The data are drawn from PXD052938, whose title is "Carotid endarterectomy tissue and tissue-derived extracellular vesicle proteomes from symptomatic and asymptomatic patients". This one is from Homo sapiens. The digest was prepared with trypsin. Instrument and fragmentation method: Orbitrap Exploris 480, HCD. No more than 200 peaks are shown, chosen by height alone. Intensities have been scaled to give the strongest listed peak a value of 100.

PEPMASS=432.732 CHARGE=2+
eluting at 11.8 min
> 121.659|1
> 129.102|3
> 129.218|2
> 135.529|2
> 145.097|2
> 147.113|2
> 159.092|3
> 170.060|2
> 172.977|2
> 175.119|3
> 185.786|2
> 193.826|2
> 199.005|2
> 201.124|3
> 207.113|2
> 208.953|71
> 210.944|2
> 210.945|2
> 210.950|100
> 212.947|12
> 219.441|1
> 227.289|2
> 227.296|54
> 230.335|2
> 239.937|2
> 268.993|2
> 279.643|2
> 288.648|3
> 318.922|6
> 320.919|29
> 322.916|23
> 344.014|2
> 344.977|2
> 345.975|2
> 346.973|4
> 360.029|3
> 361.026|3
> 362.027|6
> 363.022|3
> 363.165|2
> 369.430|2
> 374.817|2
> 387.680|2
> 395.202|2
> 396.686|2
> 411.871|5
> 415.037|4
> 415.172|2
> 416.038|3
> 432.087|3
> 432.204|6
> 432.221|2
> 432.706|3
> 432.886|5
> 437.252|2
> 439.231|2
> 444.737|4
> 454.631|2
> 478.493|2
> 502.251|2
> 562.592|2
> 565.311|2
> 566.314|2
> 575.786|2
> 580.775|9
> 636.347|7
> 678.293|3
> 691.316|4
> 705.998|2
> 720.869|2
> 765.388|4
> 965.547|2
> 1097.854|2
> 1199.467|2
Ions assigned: 175.119 is y1 +R, 437.252 is y3 +YV, 565.311 is y4 +Q, 636.347 is y5 +A, 765.388 is y6 +E, 201.124 is a2
Best candidate: VEAQYVR (fair, 75%)
Neutral mass: 863.449 Da